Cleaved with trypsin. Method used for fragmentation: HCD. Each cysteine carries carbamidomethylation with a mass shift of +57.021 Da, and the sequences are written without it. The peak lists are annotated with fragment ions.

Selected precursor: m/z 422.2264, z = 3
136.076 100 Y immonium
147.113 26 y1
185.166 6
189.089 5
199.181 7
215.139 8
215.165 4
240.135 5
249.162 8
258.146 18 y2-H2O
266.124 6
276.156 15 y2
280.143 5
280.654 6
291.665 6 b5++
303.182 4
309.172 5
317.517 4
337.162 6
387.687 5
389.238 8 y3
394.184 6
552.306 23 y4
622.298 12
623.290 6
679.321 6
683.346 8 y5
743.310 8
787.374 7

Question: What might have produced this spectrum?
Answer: IKNEPMYLEK
Confidence in the match: almost certain, 99%

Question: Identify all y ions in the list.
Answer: y1, y2, y3, y4 and y5.

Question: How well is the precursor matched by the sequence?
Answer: Calc. m/z 422.2250, error +3.2 ppm.